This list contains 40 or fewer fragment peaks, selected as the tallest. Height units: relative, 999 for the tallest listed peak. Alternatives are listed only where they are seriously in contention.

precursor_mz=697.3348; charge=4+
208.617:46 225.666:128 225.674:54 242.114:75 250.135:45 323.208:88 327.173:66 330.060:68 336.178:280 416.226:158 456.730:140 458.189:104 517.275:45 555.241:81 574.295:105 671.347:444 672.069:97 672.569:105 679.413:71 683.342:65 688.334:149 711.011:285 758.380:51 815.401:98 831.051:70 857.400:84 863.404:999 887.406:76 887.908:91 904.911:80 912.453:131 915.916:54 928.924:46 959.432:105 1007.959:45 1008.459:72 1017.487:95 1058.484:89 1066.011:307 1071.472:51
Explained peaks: 416.226 (y4); 208.617 (y4^2); 517.275 (y5 +T); 574.295 (y6 +G); 671.347 (y7 +P); 336.178 (y7^2); 758.380 (y8 +S); 815.401 (y9 +G); 912.453 (y10 +P); 456.730 (y10^2); 904.911 (y19^2); 1017.487 (y21^2 +PK); 1066.011 (y22^2 +P); 711.011 (y22^3); 831.051 (y26^3); 863.404 (y27^3 +P); 672.069 (y28^4 +P); 1058.484 (b22^2); 250.135 (y5-18^2); 327.173 (y7-18^2); 688.334 (b14-18^2); 928.924 (b19-18^2); 242.114 (int(SPG)); 323.208 (int(PPK)); 458.189 (int(PSSGE)); 555.241 (int(PPSSGE))
ID: TPPSSGEPPKSGDRSGYSSPGSPGTPGSR, 90%
Calculated monoisotopic mass: 2785.2903 Da
Precursor mass error: +7.1 ppm
Share of listed intensity explained: 80%
From protein: Microtubule-associated protein tau (MAPT, P10636)
Position in protein: 498-526
Neutral mass: 2785.310 Da
Order taken from the database: S4-E7, P9-K10, S11-S19, P26-R29

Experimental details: Protease for the digest: trypsin. MS2 spectra: HCD, acquired on Orbitrap Exploris 480.